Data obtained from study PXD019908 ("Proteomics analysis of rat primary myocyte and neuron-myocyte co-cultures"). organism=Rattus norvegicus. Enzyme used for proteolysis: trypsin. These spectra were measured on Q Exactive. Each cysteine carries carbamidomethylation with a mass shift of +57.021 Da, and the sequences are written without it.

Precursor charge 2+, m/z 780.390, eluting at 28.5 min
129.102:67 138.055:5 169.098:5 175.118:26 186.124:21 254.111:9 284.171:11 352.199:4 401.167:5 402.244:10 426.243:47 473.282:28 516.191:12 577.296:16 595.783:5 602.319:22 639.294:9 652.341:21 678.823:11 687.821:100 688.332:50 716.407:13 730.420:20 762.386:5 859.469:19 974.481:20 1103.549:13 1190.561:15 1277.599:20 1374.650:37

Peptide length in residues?
It has 15 residues.

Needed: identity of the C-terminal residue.
That is arginine (R).

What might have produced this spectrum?
GKPSSEDEKEAGGLR (90%)

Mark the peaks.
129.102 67 unassigned
138.055 5 unassigned
169.098 5 b(2)-NH3
175.118 26 y(1)
186.124 21 b(2)
254.111 9 unassigned
284.171 11 unassigned
352.199 4 b(4)-H2O
401.167 5 int(PSSE)
402.244 10 y(4)
426.243 47 unassigned
473.282 28 y(5)
516.191 12 int(PSSED)
577.296 16 unassigned
595.783 5 y(11)^2
602.319 22 y(6)
639.294 9 y(12)^2
652.341 21 unassigned
678.823 11 y(13)-H2O^2
687.821 100 y(13)^2
688.332 50 unassigned
716.407 13 unassigned
730.420 20 y(7)
762.386 5 unassigned
859.469 19 y(8)
974.481 20 y(9)
1103.549 13 y(10)
1190.561 15 y(11)
1277.599 20 y(12)
1374.650 37 y(13)

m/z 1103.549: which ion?
m/z 1103.549 corresponds to y(10), i.e. the last 10 residues (EDEKEAGGLR), charge 1+.